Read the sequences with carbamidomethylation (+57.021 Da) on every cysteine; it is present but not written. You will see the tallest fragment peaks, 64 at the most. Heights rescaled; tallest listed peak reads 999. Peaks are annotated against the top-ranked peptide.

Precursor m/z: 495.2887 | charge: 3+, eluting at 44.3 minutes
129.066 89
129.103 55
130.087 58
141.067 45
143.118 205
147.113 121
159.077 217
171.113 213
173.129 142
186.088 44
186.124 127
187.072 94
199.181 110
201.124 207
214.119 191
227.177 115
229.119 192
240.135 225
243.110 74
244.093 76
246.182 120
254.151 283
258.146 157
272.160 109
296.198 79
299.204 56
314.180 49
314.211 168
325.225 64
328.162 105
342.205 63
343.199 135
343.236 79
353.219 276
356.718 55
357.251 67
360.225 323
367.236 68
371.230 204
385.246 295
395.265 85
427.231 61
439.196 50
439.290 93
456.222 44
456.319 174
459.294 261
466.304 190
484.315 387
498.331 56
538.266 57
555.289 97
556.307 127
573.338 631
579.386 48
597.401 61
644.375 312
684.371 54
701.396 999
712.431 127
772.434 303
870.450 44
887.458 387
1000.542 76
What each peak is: y1 at 147.113; y2 at 246.182; y3 at 360.225; y4 at 459.294; y5 at 573.338; y6 at 644.375; y7 at 701.396; y8 at 772.434; y9 at 887.458; y10 at 1000.542; b2 at 171.113; b3 at 258.146; b4 at 371.230; b5 at 484.315; b6 at 597.401; b7 at 712.431; y1-H2O at 129.103; y1-NH3 at 130.087; y3-NH3 at 343.199; y5-NH3 at 556.307; y6-NH3++ at 314.180; y7-NH3 at 684.371; b3-H2O at 240.135; b4-H2O at 353.219; b5-H2O at 466.304; b6-H2O at 579.386; a2 at 143.118; a4 at 343.236; a5 at 456.319; int(AG) at 129.066; int(AS-H2O) at 141.067; int(AS) at 159.077; int(SL-CO) at 173.129; int(AN) at 186.088; int(NV-CO) at 186.124; int(DA) at 187.072; int(LL-CO) at 199.181; int(SL) at 201.124; int(NV) at 214.119; int(LL) at 227.177; int(ID) at 229.119; int(GAN) at 243.110; int(DAG) at 244.093; int(ASL-H2O) at 254.151; int(ASL) at 272.160; int(SLL-H2O) at 296.198; int(SLL) at 314.211; int(NVN) at 328.162; int(LID) at 342.205; int(ASLL) at 385.246; int(NVNV) at 427.231
Rank 1: VASLLIDAGANVNVK
Est. probability: 0.99
Mods: none; Error: +2.5 ppm; Intensity explained: 92%; Species: Homo sapiens; Order taken from the database: V1-A2

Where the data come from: The sample was prepared from Homo sapiens. The peptides come from proteins digested with trypsin. Fragmentation used: HCD.